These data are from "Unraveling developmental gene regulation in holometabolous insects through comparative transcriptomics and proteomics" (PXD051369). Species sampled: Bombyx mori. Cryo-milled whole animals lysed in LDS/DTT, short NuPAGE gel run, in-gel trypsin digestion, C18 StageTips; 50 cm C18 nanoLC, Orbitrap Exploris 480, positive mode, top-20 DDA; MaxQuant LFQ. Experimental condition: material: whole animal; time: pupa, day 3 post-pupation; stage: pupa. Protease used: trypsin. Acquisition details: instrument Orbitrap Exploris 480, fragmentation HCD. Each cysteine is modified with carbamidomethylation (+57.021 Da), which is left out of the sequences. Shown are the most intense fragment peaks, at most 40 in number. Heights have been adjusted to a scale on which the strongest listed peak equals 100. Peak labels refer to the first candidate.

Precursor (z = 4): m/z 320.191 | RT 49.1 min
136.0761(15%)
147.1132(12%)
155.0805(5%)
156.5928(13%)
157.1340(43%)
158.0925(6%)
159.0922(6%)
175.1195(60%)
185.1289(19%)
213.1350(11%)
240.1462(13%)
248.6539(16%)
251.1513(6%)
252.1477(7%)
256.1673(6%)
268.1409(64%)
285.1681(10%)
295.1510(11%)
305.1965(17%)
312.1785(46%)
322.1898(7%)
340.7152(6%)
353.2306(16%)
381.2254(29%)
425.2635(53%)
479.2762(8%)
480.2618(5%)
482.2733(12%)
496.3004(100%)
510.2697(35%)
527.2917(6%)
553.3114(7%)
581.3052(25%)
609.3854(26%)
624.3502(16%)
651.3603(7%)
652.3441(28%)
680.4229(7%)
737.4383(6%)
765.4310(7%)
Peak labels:
496.30  y4
268.14  b2-17
175.12  y1
425.26  y3
312.18  y2
157.13  int. AL-28
510.27  b4-17
381.23  b3-17
652.34  b6-17
609.39  y5
581.31  b5-17
185.13  int. AL
305.20  y5(2+)
248.65  y4(2+)
156.59  y2(2+)
213.14  y3(2+)
295.15  y2-17
285.17  b2
479.28  y4-17
765.43  b7-17
680.42  y6
651.36  b6-18
322.19  int. ALH
256.17  int. AAL
527.29  b4
340.72  y6(2+)
158.09  y1-17
251.15  int. LH
Shortlist:
#1 QRLEAALALHR | 99%
PTMs: none
Share of listed intensity explained: 85%
Bonds covered: 8 of 10
Residues the ladder does not order: Q1-R2, L3-E4